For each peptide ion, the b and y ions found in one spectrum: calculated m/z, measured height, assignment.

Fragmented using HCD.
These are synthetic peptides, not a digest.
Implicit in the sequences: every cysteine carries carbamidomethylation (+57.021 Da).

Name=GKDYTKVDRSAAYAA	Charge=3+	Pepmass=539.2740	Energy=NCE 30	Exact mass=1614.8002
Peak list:
161.092;25 (y2)
186.124;8 (b2)
301.151;6 (b3)
324.155;2 (y3)
464.214;3 (b4)
532.280;2 (b9^2)
565.262;2 (b5)
611.315;7 (b11^2)
646.833;72 (b12^2)
658.336;1 (y12^2)
693.357;3 (b6)
715.849;7 (y13^2)
728.365;100 (b13^2)
763.884;48 (b14^2)
824.390;2 (y8)
923.458;2 (y9)
1063.553;2 (b9)
1292.659;2 (b12)
END

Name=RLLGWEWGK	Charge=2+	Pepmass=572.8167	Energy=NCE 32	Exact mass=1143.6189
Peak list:
147.113;29 (y1)
204.134;63 (y2)
270.192;3 (b2)
313.692;2 (b5^2)
383.277;6 (b3)
390.214;45 (y3)
440.298;7 (b4)
471.253;2 (b7^2)
499.764;3 (b8^2)
519.256;6 (y4)
626.377;21 (b5)
705.336;1 (y5)
755.420;100 (b6)
762.357;4 (y6)
875.441;3 (y7)
941.499;29 (b7)
988.525;3 (y8)
998.521;26 (b8)
END

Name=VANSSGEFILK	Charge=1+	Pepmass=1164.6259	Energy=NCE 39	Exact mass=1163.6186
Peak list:
147.113;57 (y1)
171.113;60 (b2)
260.197;100 (y2)
285.156;67 (b3)
372.188;43 (b4)
373.281;36 (y3)
459.220;9 (b5)
516.241;24 (b6)
520.349;54 (y4)
645.284;42 (b7)
649.392;9 (y5)
706.413;18 (y6)
792.352;21 (b8)
793.445;11 (y7)
880.477;11 (y8)
END

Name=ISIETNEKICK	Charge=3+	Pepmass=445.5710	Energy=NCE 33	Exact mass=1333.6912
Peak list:
147.113;31 (y1)
201.123;100 (b2)
307.143;60 (y2)
396.208;8 (y6^2)
420.228;30 (y3)
446.731;39 (y7^2)
511.253;50 (y8^2)
548.323;29 (y4)
567.795;25 (y9^2)
611.311;45 (y10^2)
677.365;18 (y5)
791.408;31 (y6)
892.456;65 (y7)
915.478;4 (b8)
1021.498;65 (y8)
END